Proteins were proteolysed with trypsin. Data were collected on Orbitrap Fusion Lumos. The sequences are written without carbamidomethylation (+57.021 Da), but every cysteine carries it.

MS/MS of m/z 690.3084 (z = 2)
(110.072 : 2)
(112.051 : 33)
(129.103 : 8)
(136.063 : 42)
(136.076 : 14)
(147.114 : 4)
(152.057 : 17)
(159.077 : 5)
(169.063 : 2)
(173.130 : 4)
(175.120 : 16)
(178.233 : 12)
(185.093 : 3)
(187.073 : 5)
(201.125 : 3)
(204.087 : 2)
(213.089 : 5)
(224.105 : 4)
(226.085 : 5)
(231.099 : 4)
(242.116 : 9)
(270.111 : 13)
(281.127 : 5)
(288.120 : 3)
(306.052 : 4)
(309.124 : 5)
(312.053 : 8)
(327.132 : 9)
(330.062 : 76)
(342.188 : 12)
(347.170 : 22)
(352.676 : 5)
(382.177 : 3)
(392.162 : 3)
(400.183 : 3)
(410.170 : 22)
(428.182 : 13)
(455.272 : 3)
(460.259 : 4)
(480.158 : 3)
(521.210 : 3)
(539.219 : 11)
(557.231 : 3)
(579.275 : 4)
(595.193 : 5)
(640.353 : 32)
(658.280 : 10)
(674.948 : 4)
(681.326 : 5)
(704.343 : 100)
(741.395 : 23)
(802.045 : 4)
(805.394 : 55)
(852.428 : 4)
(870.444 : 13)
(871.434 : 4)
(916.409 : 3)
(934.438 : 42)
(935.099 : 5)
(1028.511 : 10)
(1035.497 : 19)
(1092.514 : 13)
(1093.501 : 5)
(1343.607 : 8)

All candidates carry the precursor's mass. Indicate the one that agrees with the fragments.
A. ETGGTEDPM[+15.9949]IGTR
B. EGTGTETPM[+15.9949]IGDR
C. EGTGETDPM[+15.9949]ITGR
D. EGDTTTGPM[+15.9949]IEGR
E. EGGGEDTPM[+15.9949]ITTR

EGTGTETPM[+15.9949]IGDR (B). Ion types: b and y; matched: 7 for A, 11 for B, 6 for C, 2 for D and 2 for E.

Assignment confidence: secure
Peaks accounted for: 175.120 [y1]; 347.170 [y3]; 460.259 [y4]; 704.343 [y6]; 352.676 [y6 2+]; 805.394 [y7]; 934.438 [y8]; 1035.497 [y9]; 1092.514 [y10]; 187.073 [b2]; 288.120 [b3]; 741.395 [y7-CH4SO]; 870.444 [y8-CH4SO]; 1028.511 [y10-CH4SO]; 169.063 [b2-H2O]; 270.111 [b3-H2O]; 327.132 [b4-H2O]; 428.182 [b5-H2O]; 557.231 [b6-H2O]; 658.280 [b7-H2O]; 159.077 [a2]; 213.089 [internal-TE-H2O]; 231.099 [internal-TE]